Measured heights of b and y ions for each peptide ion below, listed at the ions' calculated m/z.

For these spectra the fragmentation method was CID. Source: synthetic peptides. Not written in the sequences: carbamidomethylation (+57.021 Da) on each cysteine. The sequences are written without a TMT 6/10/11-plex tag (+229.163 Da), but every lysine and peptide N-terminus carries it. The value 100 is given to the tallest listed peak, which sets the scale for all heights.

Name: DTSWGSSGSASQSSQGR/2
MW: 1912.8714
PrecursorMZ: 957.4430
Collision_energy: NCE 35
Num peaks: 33
345.197 48 b1
360.199 2 y3
446.245 16 b2
447.231 11 y4
526.242 2 y11++
533.277 30 b3
534.263 18 y5
662.322 12 y6
691.308 36 y14++
719.356 37 b4
749.354 31 y7
776.378 33 b5
785.348 9 y16++
820.391 21 y8
863.410 40 b6
907.423 29 y9
950.442 3 b7
964.444 21 y10
1007.463 16 b8
1051.476 39 y11
1094.495 22 b9
1138.508 35 y12
1165.532 31 b10
1195.530 100 y13
1252.564 16 b11
1380.623 19 b12
1381.609 50 y14
1467.655 11 b13
1468.641 33 y15
1554.687 5 b14
1569.689 91 y16
1682.745 4 b15
1739.767 11 b16

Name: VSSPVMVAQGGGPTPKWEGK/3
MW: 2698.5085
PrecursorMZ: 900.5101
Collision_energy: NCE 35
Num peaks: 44
329.239 17 b1
376.276 13 y1
416.271 21 b2
433.297 44 y2
503.303 29 b3
553.342 4 y5++
562.340 19 y3
600.355 4 b4
601.869 100 y6++
652.392 2 y7++
699.424 55 b5
700.919 44 y8++
729.429 50 y9++
748.419 39 y4
757.940 45 y10++
786.451 80 y11++
830.464 63 b6
850.480 33 y12++
885.999 75 y13++
929.533 45 b7
935.533 22 y14++
976.556 10 b16++
1000.570 44 b8
1050.587 7 y16++
1069.595 16 b17++
1099.114 64 y17++
1105.677 5 y5
1128.628 21 b9
1134.117 46 b18++
1142.630 18 y18++
1162.627 8 b19++
1185.650 25 b10
1202.730 59 y6
1242.671 14 b11
1299.693 15 b12
1303.777 6 y7
1396.746 1 b13
1400.830 13 y8
1457.852 8 y9
1497.793 11 b14
1514.873 7 y10
1571.895 15 y11
1699.953 3 y12
1770.990 5 y13

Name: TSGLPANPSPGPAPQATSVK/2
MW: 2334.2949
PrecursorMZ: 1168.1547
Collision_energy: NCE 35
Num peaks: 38
331.218 1 b1
376.276 9 y1
418.250 5 b2
475.271 23 b3
562.376 7 y3
588.355 65 b4
641.372 9 y11++
663.424 8 y4
685.408 3 b5
733.414 9 y13++
734.461 11 y5
756.445 19 b6
790.436 3 y14++
825.954 2 y15++
870.488 91 b7
874.481 19 y16++
959.572 50 y7
967.541 6 b8
1003.049 3 y19++
1030.609 1 y8
1054.573 60 b9
1127.662 14 y9
1151.626 3 b10
1184.684 6 y10
1208.647 8 b11
1281.736 100 y11
1368.768 9 y12
1376.737 25 b13
1465.821 94 y13
1579.864 15 y14
1601.849 6 b15
1650.901 2 y15
1672.886 3 b16
1747.954 54 y16
1773.933 5 b17
1860.965 2 b18
1918.060 1 y18
1960.034 10 b19

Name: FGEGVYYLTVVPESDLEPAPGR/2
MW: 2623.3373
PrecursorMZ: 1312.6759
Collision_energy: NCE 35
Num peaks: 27
377.239 2 b1
434.260 2 b2
497.283 28 y5
563.303 14 b3
620.324 15 b4
626.326 2 y6
719.393 23 b5
739.410 37 y7
854.437 8 y8
882.456 28 b6
941.469 15 y9
1045.519 37 b7
1070.511 2 y10
1158.603 35 b8
1167.564 100 y11
1259.651 22 b9
1266.632 49 y12
1358.719 21 b10
1365.701 16 y13
1457.788 58 b11
1466.749 33 y14
1579.833 19 y15
1683.883 3 b13
1742.896 16 y16
1885.942 8 b15
1905.959 15 y17
1999.026 1 b16

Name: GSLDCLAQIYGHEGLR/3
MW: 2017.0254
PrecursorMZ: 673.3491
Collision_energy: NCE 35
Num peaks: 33
287.192 2 b1
288.203 2 y2
334.677 5 y6++
345.224 19 y3
374.224 4 b2
416.209 3 y7++
474.267 75 y4
487.308 14 b3
536.780 9 y9++
572.299 2 y10++
602.335 30 b4
611.326 20 y5
628.841 6 y11++
668.347 12 y6
708.856 8 y12++
762.365 45 b5
766.370 5 y13++
772.890 17 b12++
822.912 6 y14++
831.411 100 y7
837.411 32 b13++
865.922 4 b14++
866.428 5 y15++
875.449 32 b6
922.464 13 b15++
944.495 33 y8
946.487 28 b7
1072.553 19 y9
1074.545 31 b8
1143.591 10 y10
1187.629 15 b9
1350.693 2 b10
1407.714 2 b11

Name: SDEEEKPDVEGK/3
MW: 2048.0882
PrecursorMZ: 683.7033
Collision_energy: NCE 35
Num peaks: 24
317.202 3 b1
376.276 3 y1
432.229 20 b2
433.297 17 y2
561.272 7 b3
562.340 7 y3
588.811 35 b6++
615.877 24 y7++
637.337 3 b7++
661.408 74 y4
690.314 5 b4
694.851 100 b8++
744.385 5 b9++
744.919 7 y9++
776.435 3 y5
808.906 15 b10++
809.440 22 y10++
819.357 15 b5
837.417 1 b11++
866.954 5 y11++
873.488 28 y6
1176.615 2 b6
1230.746 2 y7
1388.695 1 b8

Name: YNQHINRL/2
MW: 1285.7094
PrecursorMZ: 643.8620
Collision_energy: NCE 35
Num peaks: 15
386.701 3 b4++
393.234 2 b1
402.246 2 y3
443.243 1 b5++
500.264 4 b6++
507.276 3 b2
515.330 2 y4
578.315 100 b7++
635.335 30 b3
652.389 2 y5
772.394 5 b4
780.448 1 y6
885.478 4 b5
894.490 4 y7
999.521 2 b6